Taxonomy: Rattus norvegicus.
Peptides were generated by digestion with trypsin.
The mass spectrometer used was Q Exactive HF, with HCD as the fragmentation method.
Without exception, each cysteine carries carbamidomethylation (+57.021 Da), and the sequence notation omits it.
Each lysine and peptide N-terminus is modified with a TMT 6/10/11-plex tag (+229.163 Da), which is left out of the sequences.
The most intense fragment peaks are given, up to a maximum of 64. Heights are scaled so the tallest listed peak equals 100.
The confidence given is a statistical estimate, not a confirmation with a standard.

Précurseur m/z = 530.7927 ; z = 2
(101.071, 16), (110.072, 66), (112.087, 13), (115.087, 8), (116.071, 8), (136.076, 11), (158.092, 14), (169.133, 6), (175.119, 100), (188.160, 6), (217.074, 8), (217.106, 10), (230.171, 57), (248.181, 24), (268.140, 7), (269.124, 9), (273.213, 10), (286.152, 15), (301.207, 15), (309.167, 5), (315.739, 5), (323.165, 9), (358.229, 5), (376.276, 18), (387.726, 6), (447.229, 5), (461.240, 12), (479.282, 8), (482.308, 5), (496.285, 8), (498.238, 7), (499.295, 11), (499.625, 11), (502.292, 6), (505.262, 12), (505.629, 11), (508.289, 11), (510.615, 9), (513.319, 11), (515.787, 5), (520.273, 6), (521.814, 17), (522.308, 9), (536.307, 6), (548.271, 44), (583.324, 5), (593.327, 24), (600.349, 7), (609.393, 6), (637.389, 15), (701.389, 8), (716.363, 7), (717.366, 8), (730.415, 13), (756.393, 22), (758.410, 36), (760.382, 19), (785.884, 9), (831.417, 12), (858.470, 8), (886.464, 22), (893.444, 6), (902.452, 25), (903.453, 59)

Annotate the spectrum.
ion	m/z
y1 +R	175.119
y4 +PLQ	513.319
y5 +S	600.349
y6 +C	760.382
b1 +A	301.207
b2 +C	461.240
b3 +S	548.271
b5 +PL	758.410
b6 +Q	886.464
y1-NH3	158.092
y2-NH3	286.152
y4-NH3	496.285
y5-NH3	583.324
a1	273.213
a3	520.273
a5	730.415
a6	858.470
imm(Q)	101.071
imm(R-NH3)	112.087
tag ion	230.171

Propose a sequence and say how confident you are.
ACSPLQR
How sure: 98%

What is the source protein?
Dihydropyrimidine dehydrogenase [NADP(+)] (Dpyd, O89000), residues 903 to 909 (shared; other genes: 1).

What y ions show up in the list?
y1, y4, y5 and y6.

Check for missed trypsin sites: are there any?
None were missed.